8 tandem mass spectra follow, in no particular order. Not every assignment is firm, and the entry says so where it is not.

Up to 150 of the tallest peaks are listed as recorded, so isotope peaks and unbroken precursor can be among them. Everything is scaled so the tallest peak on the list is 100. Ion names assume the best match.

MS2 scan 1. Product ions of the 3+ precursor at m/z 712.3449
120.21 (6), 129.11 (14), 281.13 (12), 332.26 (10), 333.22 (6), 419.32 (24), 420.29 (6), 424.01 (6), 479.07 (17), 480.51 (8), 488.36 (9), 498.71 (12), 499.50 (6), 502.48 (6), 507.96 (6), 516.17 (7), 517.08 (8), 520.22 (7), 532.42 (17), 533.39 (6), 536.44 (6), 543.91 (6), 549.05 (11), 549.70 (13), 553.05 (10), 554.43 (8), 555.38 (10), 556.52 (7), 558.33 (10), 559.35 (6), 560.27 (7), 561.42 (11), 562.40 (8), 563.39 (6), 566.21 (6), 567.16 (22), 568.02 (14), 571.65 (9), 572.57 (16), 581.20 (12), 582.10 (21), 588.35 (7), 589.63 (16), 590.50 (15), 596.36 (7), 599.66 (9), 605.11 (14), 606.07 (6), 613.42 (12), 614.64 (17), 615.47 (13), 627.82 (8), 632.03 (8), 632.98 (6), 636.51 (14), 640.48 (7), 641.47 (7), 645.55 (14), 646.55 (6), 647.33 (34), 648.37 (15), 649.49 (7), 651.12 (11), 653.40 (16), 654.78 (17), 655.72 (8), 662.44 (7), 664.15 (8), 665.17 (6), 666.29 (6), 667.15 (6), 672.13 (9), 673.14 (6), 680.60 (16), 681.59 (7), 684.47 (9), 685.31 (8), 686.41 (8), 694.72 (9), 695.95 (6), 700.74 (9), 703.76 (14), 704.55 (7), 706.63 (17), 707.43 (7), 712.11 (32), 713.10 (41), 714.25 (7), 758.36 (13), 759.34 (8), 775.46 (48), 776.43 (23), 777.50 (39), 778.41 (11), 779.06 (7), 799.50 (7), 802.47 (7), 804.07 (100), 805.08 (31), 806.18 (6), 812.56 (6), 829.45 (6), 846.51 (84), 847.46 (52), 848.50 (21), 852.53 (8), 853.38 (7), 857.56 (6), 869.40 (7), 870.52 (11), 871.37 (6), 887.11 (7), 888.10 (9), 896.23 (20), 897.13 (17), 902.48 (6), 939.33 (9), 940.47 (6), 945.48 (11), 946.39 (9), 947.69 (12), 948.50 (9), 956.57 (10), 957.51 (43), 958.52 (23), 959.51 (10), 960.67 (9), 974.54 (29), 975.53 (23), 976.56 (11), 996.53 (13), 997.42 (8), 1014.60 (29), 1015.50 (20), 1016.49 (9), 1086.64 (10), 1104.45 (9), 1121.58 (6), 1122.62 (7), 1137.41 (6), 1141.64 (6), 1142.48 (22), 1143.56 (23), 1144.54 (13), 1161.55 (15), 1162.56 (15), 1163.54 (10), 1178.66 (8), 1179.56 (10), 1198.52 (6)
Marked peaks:
332.26  y3
419.32  y4
532.42  y5
647.33  y6
775.46  y7
846.51  y8
974.54  y9
1121.58  y10
561.42  y10(2+)
1178.66  y11
896.23  y17(2+)
555.38  b5
684.47  b6
799.50  b7
957.51  b9
1014.60  b10
507.96  b10(2+)
1161.55  b11
645.55  b12(2+)
802.47  b15(2+)
902.48  b17(2+)
829.45  y8-NH3
956.57  y9-H2O
996.53  b10-H2O
1143.56  b11-H2O
706.63  prec-H2O(3+)
120.21  imm(F)
420.29  y4+i
533.39  y5+i
648.37  y6+i
776.43  y7+i
958.52  b9+i
975.53  y9+i
997.42  b10-H2O+i
1015.50  b10+i
1144.54  b11-H2O+i
Possible peptides: {"SEKPLEN[+0.9840]GTGFQAQDISGQK": "very strong"}
Share of listed intensity explained: 33%
Bond coverage: 13 of 19
Order not fixed by the main ion series: S1-K3, P4-L5, G8-T9, G18-K20

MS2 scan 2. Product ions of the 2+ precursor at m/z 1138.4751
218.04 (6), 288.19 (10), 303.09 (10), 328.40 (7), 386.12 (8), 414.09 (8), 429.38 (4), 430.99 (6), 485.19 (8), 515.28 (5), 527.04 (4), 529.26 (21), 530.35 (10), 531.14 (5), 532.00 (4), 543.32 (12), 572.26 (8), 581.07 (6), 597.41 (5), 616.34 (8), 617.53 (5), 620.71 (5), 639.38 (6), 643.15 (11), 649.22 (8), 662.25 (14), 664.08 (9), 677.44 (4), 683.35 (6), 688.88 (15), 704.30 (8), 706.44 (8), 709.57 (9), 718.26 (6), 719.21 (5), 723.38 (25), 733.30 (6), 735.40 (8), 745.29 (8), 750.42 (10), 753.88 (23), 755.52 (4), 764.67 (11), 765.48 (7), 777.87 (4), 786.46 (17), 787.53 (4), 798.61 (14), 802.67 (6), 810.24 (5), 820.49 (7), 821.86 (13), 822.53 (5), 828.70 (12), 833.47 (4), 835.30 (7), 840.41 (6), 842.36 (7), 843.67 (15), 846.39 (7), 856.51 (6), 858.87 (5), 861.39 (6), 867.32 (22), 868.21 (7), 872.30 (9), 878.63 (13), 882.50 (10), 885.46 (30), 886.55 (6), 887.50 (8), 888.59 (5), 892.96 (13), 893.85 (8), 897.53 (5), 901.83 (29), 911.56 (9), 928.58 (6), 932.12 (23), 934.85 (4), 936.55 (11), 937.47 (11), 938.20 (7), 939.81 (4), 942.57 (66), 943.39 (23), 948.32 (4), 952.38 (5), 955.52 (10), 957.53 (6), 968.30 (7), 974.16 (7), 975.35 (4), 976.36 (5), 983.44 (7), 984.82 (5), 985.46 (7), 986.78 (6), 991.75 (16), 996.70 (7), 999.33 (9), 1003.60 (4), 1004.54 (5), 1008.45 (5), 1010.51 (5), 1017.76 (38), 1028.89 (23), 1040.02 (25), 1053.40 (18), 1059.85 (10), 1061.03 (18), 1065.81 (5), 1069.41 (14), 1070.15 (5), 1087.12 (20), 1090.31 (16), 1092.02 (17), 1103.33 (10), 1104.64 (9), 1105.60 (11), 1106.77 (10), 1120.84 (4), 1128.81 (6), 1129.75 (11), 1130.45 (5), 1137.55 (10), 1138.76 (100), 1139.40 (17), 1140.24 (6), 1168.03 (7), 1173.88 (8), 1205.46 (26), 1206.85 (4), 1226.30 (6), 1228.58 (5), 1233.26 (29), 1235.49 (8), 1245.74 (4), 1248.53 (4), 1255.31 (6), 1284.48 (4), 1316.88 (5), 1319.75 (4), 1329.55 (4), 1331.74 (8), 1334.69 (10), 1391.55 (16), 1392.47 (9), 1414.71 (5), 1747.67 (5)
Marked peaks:
303.09  y2
529.26  y4
616.34  y5
745.29  y6
1205.46  y10
1334.69  y11
1391.55  y12
932.12  y16(2+)
414.09  b5
543.32  b6
786.46  b8
885.46  b9
942.57  b10
1747.67  b17
842.36  y7-H2O
1053.40  b11-H2O
1284.48  b13-NH3
515.28  a6
867.32  b9-H2O or y15(2+)
1129.75  prec-H2O(2+)
530.35  y4+i
787.53  b8+i
886.55  b9+i
943.39  b10+i
1392.47  y12+i
Possible peptides: {"GADGLEQDVGETEDDESPEQR": "very strong"}
Share of listed intensity explained: 24%
Bond coverage: 10 of 20
Peptide ends: one end was not made by the enzyme
Order not fixed by the main ion series: G1-L5, Q7-D8, T12-D15, P18-E19, Q20-R21

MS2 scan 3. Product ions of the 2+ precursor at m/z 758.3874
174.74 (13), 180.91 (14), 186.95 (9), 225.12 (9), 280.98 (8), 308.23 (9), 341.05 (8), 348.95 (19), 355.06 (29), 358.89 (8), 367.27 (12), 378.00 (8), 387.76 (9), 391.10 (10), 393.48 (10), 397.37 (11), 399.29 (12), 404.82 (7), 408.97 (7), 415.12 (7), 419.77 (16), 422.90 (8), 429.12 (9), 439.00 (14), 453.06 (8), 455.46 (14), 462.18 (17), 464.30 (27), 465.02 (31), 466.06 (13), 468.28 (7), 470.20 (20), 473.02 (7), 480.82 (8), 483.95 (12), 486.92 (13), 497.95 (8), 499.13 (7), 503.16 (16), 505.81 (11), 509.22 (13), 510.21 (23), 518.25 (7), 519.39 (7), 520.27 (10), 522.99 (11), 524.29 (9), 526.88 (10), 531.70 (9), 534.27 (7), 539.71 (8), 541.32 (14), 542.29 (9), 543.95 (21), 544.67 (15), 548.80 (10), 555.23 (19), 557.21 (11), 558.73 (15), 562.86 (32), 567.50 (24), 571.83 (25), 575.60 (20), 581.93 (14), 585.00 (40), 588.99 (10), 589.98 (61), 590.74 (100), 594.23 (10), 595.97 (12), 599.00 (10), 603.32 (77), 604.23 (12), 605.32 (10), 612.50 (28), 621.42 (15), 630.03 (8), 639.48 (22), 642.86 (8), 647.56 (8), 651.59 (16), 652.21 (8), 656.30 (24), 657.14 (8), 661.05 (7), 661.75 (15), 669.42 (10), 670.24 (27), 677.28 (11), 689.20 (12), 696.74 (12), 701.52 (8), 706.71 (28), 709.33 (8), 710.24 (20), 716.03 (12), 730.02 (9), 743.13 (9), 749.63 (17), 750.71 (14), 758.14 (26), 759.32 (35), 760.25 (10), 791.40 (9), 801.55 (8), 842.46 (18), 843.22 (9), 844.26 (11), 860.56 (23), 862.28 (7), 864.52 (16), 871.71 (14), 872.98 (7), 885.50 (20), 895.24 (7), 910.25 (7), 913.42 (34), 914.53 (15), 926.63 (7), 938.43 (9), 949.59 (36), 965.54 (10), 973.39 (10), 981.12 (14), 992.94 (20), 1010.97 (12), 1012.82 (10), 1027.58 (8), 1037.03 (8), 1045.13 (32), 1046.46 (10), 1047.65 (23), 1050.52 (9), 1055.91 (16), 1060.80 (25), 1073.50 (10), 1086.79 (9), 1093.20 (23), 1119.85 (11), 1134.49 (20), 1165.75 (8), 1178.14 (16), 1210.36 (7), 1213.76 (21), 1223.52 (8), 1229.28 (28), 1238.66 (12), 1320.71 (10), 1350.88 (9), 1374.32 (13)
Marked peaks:
603.32  y6
860.56  y9
557.21  b5
656.30  b6
913.42  b9
749.63  prec-H2O(2+)
604.23  y6+i
657.14  b6+i
914.53  b9+i
Possible peptides: {"ASPWDVSGLPILSSS": "weak"}

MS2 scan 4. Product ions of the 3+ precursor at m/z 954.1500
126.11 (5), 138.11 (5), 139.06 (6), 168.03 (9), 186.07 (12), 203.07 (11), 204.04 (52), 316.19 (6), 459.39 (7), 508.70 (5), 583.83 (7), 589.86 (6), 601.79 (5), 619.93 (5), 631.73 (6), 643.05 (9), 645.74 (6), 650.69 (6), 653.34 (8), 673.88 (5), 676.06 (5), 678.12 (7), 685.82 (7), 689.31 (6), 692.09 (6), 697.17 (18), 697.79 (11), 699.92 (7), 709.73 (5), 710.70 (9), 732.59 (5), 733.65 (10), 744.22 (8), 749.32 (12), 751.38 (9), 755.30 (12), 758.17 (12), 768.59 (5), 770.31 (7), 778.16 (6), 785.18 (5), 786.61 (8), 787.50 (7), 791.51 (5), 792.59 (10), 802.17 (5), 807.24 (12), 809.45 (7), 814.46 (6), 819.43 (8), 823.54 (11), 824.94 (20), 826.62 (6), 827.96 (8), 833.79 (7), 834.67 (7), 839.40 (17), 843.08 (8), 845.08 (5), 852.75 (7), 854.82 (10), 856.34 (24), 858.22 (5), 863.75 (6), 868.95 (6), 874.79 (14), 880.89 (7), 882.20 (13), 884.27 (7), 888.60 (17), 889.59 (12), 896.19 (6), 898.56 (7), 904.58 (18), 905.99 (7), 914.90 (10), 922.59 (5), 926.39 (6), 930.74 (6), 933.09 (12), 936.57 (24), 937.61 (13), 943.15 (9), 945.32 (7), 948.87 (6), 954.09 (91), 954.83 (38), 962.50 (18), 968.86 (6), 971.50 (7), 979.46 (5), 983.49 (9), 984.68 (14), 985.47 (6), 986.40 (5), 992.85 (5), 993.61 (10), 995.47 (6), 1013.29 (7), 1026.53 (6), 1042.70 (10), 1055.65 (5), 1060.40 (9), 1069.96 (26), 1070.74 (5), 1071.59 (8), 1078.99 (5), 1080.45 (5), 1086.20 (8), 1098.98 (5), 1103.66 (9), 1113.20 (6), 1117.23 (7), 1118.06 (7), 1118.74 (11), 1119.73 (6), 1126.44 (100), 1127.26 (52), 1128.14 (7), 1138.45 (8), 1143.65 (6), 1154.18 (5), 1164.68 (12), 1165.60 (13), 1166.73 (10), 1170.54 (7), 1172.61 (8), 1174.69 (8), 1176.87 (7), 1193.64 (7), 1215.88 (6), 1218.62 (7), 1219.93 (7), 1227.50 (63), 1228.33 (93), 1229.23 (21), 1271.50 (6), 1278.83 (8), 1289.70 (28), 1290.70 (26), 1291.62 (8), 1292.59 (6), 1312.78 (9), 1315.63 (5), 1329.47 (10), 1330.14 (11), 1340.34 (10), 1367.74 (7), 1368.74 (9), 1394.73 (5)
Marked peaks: none
Possible peptides: no reliable match

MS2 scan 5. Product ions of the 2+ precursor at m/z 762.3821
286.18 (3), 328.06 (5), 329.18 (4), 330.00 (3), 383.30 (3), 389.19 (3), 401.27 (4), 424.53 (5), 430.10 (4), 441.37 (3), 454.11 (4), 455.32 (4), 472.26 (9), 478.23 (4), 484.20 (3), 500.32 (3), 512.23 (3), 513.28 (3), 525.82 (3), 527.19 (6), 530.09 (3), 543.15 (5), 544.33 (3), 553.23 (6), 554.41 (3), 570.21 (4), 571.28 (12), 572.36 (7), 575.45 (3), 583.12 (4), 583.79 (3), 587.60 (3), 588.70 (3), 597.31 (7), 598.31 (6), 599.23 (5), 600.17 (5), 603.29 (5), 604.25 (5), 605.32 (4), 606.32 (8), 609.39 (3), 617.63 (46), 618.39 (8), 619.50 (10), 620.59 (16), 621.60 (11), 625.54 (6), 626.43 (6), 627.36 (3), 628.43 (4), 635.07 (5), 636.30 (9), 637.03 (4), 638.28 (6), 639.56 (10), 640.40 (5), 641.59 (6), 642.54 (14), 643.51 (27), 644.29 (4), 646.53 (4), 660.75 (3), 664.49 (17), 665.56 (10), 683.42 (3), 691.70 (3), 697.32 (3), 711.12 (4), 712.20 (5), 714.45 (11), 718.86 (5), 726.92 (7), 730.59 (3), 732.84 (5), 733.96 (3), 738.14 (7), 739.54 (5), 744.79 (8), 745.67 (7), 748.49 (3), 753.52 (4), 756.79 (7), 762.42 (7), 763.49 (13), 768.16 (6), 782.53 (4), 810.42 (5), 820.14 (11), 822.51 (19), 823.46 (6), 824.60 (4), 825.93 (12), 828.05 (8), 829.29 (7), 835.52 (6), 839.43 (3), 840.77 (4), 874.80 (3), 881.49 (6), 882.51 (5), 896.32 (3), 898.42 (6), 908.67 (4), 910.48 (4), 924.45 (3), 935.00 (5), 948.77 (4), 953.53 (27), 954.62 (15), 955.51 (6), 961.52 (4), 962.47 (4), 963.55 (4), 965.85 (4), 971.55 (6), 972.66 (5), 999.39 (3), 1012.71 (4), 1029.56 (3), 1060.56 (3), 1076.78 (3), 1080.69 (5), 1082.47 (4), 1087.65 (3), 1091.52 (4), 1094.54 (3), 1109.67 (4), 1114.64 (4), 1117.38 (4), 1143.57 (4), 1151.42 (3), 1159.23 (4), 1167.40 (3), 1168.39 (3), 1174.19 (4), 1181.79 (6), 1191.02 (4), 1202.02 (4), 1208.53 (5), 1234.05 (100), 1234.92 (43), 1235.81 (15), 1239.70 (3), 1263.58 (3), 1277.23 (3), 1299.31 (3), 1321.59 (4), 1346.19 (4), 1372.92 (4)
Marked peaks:
643.51  y6
714.45  y7
953.53  y10
401.27  b4
472.26  b5
571.28  b6
810.42  b9
881.49  b10
1208.53  b13
1321.59  b14
383.30  b4-H2O
882.51  b10+i
954.62  y10+i
Possible peptides: {"EEAAAVPAAAPDDLAL": "moderate"}

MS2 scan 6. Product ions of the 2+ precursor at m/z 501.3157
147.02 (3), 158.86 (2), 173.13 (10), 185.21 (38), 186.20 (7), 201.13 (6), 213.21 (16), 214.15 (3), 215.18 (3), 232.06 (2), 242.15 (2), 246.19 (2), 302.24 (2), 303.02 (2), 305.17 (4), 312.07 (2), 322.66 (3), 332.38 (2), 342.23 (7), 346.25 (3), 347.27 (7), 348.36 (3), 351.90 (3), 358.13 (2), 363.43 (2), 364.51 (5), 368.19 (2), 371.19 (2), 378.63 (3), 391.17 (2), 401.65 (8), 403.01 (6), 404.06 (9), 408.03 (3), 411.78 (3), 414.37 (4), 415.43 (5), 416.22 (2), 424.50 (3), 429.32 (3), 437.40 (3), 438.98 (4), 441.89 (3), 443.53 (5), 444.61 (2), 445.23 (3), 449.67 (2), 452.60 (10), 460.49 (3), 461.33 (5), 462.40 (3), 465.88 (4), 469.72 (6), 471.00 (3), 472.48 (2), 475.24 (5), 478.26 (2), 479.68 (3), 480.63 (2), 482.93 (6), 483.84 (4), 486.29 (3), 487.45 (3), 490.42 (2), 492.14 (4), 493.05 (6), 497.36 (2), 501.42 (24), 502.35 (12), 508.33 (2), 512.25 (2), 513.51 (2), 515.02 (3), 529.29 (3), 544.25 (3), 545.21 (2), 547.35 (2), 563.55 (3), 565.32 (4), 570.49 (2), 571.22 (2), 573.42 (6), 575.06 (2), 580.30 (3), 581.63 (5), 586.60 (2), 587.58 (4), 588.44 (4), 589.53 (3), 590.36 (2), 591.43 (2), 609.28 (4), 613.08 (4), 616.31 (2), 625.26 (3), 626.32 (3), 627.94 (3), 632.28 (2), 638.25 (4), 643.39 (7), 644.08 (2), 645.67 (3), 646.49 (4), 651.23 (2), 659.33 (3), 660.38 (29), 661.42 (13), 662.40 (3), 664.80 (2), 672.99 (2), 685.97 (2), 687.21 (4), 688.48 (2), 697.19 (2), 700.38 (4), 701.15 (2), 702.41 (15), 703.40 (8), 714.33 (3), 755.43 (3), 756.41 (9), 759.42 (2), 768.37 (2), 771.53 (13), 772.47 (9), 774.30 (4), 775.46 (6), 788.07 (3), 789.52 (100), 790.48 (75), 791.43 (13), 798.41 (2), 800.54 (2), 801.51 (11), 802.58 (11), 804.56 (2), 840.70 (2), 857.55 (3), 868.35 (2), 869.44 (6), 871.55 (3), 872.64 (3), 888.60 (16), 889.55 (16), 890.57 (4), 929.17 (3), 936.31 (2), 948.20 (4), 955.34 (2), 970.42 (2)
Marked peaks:
246.19  y2
347.27  y3
573.42  y5
660.38  y6
789.52  y7
888.60  y8
213.21  b2
342.23  b3
429.32  b4
756.41  b7
771.53  y7-H2O
871.55  y8-NH3
185.21  a2
661.42  y6+i
Possible peptides: {"LVESLITVK": "very strong"}
Share of listed intensity explained: 30%
Bond coverage: 6 of 8
Peptide ends: one end was not made by the enzyme
Order not fixed by the main ion series: V8-K9

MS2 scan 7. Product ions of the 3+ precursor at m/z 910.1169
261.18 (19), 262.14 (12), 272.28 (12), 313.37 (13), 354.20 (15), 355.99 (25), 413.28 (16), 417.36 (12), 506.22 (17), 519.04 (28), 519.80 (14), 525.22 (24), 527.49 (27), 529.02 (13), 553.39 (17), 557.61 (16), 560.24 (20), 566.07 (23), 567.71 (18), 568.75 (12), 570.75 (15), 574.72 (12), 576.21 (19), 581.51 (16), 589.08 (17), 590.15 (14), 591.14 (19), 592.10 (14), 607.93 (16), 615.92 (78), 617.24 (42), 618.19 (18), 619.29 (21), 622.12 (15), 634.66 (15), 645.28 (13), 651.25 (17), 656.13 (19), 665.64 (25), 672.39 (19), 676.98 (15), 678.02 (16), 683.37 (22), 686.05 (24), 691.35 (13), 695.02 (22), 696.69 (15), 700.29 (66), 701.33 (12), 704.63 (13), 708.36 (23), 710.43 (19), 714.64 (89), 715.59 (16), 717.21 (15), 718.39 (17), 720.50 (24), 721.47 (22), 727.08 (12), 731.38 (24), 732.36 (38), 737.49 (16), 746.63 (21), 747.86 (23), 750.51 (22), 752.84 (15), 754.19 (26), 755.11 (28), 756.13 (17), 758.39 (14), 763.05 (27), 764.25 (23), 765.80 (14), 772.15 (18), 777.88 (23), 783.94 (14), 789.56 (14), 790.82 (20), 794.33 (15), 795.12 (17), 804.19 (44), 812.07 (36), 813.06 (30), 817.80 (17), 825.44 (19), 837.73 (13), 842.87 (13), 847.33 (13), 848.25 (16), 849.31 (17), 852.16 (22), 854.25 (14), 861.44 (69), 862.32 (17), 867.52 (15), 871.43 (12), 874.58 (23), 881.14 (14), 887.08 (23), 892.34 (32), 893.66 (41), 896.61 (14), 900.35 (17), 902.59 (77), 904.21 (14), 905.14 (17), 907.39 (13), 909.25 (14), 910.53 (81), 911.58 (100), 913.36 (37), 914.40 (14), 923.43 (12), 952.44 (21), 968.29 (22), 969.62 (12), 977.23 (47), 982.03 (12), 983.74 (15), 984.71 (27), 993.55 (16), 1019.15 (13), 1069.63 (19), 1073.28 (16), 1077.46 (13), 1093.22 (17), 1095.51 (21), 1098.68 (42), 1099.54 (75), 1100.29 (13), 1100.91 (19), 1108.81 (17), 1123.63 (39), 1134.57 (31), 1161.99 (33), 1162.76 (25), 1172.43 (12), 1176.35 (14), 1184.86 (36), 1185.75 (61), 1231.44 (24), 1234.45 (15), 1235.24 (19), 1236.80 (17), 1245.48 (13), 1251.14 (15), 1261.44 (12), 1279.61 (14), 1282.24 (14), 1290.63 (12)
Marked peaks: none
Possible peptides: unknown

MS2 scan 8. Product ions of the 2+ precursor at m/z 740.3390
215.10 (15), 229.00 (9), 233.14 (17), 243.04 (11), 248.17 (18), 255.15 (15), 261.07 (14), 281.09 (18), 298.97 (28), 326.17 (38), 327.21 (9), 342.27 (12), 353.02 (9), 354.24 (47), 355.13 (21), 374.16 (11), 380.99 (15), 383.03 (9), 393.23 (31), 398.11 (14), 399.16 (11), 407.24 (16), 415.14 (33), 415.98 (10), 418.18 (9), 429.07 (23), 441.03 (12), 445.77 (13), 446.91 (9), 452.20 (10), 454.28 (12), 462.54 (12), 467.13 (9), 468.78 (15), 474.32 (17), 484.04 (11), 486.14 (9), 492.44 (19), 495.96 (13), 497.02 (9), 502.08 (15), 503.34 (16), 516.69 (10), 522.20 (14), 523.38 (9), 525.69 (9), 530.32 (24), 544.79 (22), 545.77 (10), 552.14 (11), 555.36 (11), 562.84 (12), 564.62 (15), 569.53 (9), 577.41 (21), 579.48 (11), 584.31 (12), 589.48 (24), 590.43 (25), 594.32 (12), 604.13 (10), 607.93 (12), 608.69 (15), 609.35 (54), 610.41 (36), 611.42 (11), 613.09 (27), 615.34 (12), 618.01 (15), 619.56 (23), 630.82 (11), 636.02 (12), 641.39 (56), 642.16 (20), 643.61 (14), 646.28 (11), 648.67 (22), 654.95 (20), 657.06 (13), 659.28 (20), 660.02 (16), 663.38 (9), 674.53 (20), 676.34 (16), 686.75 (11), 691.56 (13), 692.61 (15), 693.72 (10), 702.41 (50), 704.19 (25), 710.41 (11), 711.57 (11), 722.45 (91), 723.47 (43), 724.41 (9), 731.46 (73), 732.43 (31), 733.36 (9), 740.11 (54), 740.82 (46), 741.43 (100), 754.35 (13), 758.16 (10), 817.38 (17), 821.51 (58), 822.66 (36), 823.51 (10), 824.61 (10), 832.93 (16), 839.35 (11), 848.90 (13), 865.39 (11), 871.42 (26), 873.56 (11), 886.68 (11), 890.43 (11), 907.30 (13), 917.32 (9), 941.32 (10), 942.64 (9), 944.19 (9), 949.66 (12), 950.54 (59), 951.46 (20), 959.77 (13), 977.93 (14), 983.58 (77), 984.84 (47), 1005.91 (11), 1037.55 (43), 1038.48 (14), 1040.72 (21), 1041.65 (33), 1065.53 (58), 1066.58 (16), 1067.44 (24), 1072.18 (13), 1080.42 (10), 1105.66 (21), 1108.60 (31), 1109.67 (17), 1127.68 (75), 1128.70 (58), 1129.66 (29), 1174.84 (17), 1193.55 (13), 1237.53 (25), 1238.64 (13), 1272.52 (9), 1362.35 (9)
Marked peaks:
393.23  y3
609.35  y5
722.45  y6
821.51  y7
950.54  y8
1065.53  y9
1193.55  y10
415.14  b4
530.32  b5
659.28  b6
871.42  b8
398.11  b4-NH3
731.46  prec-H2O(2+)
415.98  b4+i
723.47  y6+i
822.66  y7+i
951.46  y8+i
1066.58  y9+i
Possible peptides: {"NGN[+0.9840]QDEVLSEAFR": "weak", "N[+0.9840]GNQDEVLSEAFR": "weak", "NGNQ[+0.9840]DEVLSEAFR": "very weak"}

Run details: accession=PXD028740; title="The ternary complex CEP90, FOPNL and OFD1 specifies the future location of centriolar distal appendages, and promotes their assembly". Sample origin: Homo sapiens. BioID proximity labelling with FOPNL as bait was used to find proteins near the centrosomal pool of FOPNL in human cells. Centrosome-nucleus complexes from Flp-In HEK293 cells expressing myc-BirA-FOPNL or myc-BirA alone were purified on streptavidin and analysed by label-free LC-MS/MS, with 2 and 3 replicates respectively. The sample: strain: HEK293 Flp-In T-REx; material: centrosome-nucleus complexes; extract: streptavidin pull-down (BioID). Digestion protease: trypsin. MS2 spectra: CID, acquired on Orbitrap Fusion. Expect fragment mass errors of up to 0.5 m/z.